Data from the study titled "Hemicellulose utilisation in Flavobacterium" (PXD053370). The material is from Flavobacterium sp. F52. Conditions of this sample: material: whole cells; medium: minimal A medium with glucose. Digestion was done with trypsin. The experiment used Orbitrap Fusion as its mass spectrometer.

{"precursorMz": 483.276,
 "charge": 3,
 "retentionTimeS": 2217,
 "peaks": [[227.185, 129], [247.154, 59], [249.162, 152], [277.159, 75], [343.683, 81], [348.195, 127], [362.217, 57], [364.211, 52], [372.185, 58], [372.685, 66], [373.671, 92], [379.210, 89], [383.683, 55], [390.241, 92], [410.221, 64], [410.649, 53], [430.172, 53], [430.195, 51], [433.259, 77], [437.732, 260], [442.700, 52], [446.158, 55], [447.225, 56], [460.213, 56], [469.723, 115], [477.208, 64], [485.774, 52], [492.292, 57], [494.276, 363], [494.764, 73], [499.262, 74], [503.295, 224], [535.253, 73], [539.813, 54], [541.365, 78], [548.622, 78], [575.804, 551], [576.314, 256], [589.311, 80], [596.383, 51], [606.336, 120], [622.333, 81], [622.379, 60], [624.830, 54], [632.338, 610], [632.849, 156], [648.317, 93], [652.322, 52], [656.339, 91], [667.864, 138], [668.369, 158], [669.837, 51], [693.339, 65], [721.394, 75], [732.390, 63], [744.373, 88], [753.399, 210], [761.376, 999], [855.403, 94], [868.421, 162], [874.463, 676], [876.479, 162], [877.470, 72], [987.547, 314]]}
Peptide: IALYIIEEAERK
Probability correct: 99%
Molecular formula: C66H110N16O20
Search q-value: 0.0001
Neutral mass: 1446.806 Da
Fragment annotation: 372.185 is y6-H2O^2; 372.685 is y6-NH3^2; 437.732 is y7^2; 494.276 is y8^2; 503.295 is y4; 575.804 is y9^2; 632.338 is y5; 667.864 is y11^2; 668.369 is y11^2 iso1; 761.376 is y6; 874.463 is y7; 987.547 is y8